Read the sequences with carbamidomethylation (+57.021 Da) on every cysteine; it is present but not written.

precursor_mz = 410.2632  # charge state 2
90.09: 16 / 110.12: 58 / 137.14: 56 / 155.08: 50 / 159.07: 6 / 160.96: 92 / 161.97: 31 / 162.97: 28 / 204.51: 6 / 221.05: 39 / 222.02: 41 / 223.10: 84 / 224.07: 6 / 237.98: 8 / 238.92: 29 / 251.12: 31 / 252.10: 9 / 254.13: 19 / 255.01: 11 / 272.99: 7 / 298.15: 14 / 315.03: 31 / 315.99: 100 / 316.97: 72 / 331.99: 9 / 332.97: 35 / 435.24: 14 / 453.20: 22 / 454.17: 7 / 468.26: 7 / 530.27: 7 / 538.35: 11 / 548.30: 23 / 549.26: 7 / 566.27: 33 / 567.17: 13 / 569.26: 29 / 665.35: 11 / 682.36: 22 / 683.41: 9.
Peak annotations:
223.10 a2
137.14 y1-H2O
155.08 y1
566.27 b5
251.12 b2
569.26 y5
548.30 b5-H2O
453.20 b4
682.36 y6
254.13 y2
435.24 b4-H2O
567.17 b5 iso1
665.35 b6
683.41 y6 iso1
454.17 b4 iso1
468.26 y4
Proposed sequence: HLTTLVK(+8.01)
Conf.: firm, 99%
Modifications: a heavy SILAC label on K7; Molecular formula: C31[13C]6H66N8[15N]2O10; Theoretical neutral mass: 818.5105 Da; Precursor error: +1.6 ppm; Explained intensity: 39%; Residues the ladder does not order: none

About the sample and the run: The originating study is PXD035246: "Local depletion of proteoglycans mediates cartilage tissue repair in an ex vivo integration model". Organism: Sus scrofa domesticus. Digestion protease: trypsin. Fragmentation was carried out by HCD, with Orbitrap Fusion Lumos as the instrument. Low-resolution MS/MS; allow 0.5 m/z on fragment masses.